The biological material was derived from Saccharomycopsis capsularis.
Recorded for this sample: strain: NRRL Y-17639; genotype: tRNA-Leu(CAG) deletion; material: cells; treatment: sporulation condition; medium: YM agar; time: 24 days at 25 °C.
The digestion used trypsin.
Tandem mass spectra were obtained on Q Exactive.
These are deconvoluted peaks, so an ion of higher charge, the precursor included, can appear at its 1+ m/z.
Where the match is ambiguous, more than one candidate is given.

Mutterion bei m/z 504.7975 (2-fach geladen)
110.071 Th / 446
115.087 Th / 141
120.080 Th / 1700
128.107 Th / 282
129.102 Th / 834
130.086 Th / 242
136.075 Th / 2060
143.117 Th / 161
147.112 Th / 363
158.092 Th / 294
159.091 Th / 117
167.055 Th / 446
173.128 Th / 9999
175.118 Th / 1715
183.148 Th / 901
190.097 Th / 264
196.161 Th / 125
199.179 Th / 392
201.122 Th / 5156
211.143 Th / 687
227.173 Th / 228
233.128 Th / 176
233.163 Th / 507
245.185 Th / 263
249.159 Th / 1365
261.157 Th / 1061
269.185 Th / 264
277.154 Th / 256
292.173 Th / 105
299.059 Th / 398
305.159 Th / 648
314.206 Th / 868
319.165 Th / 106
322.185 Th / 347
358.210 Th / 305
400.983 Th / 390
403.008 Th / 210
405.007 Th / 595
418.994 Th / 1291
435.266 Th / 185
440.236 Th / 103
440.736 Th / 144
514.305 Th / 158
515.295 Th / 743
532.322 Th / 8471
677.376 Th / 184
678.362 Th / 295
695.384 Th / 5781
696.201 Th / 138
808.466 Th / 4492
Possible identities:
1. SLIYPLFR 99%
Calculated monoisotopic mass: 1007.5804 Da; Mass error: +0.0 ppm; Explained intensity: 86%; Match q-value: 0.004; Source protein: Hsp90 cochaperone (DASC09_019810, A0AAV5QIZ9)
Annotated peaks:
mz,ion
120.080,imm F
136.075,imm Y
158.092,y(1)-NH3
173.128,a(2)
175.118,y(1)
183.148,internal PL-CO
199.179,internal LI-CO
201.122,b(2)
211.143,internal PL
227.173,internal LI
233.163,internal LF-CO
249.159,internal IY-CO
261.157,internal LF
277.154,internal IY
305.159,y(2)-NH3
314.206,b(3)
322.185,y(2)
358.210,internal PLF
435.266,y(3)
515.295,y(4)-NH3
532.322,y(4)
678.362,y(5)-NH3
695.384,y(5)
808.466,y(6)